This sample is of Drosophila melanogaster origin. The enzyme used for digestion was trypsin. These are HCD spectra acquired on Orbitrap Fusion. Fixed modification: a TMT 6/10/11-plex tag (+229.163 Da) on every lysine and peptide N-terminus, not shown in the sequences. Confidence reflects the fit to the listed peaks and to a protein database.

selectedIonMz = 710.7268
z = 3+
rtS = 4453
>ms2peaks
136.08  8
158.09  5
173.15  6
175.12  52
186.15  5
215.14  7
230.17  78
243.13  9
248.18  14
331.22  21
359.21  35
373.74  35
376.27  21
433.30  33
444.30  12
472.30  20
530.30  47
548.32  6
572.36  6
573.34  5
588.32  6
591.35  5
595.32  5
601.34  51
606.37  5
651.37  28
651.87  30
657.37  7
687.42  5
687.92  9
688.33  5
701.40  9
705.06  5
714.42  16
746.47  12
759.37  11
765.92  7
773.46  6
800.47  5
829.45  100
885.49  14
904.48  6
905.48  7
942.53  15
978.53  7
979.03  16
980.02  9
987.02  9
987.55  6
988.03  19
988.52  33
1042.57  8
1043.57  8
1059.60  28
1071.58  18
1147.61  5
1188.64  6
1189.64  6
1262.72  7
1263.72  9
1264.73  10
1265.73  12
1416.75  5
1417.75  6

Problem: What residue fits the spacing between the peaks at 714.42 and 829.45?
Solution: The gap equals 115.03 and corresponds to aspartate (D), which has a residue mass of 115.03.

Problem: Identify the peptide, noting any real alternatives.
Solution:
#1 EIEIDIEPTDKVDR: almost certain, 99%

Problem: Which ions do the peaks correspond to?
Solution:
158.09,y1-NH3
175.12,y1
215.14,internal-IE-CO
230.17,whole tag
243.13,internal-IE
331.22,a1
359.21,b1
373.74,y4++
444.30,a2
472.30,b2
530.30,y7++
572.36,internal-DKV
573.34,a3
601.34,b3
651.37,y9++
651.87,y9++ isotope
705.06,p-NH3+++
714.42,b4
746.47,y4
829.45,b5
885.49,internal-PTDKVD
942.53,b6
978.53,b13++
1042.57,y7-NH3
1043.57,a7
1059.60,y7
1071.58,b7
1188.64,y8
1189.64,y8 isotope
1416.75,y10
1417.75,y10 isotope

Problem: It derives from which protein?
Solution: Ubiquitin-like protein NEDD8 (Nedd8, Q9VJ33), residues 12 to 25.